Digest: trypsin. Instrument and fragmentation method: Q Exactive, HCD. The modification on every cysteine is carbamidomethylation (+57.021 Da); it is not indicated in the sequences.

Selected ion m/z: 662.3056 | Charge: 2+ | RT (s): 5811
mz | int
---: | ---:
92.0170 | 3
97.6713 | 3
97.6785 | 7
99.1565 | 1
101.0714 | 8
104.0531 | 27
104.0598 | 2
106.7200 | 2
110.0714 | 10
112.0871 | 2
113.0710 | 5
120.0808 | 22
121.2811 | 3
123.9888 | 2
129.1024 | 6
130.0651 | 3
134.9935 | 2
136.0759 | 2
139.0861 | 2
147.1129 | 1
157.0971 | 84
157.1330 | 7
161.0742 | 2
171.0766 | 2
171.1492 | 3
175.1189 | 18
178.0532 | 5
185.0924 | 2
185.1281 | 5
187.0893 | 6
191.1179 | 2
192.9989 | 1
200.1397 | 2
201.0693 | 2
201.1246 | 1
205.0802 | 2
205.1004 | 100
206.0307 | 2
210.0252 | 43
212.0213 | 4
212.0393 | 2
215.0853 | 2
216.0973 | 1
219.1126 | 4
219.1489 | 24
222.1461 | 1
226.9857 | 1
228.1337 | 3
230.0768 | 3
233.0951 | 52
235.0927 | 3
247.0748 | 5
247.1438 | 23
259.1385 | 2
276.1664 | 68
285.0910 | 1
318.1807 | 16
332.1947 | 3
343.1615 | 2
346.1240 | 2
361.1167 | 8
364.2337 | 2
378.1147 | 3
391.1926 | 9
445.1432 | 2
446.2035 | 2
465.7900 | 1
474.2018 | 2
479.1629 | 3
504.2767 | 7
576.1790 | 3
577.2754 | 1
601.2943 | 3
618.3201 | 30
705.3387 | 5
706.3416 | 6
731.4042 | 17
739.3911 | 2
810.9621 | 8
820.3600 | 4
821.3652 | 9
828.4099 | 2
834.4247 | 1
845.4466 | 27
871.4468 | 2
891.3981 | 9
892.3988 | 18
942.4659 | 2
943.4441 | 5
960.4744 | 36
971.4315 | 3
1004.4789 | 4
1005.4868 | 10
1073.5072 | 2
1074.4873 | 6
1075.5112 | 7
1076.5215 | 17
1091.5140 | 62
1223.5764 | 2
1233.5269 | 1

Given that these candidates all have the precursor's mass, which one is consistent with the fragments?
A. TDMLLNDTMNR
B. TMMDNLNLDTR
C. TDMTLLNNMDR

B: TMMDNLNLDTR.

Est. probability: 99%
Peak assignments:
205.1004 → a2
276.1664 → y2
1091.5140 → y9
233.0951 → b2
960.4744 → y8
618.3201 → y5
104.0531 → imm M
845.4466 → y7
175.1189 → y1
731.4042 → y6
391.1926 → y3
361.1167 → internal-MDN
504.2767 → y4
1074.4873 → y9-17
943.4441 → y8-17
247.0748 → internal-MD
230.0768 → internal-DN
479.1629 → b4
378.1147 → internal-MMD
576.1790 → b5-17
601.2943 → y5-17
228.1337 → internal-NL
200.1397 → internal-NL-28
112.0871 → imm R-17
474.2018 → internal-MDNL
343.1615 → internal-DNL
346.1240 → b3-18
259.1385 → y2-17
1073.5072 → y9-18
942.4659 → y8-18
215.0853 → b2-18
Probable second peptide in the scan: VFALADQCLER, charge 2, m/z 661.33; its peaks: b2 247.1438, b3 318.1807, y4 577.2754, y5 705.3387, y6 820.3600, y7 891.3981, y8 1004.4789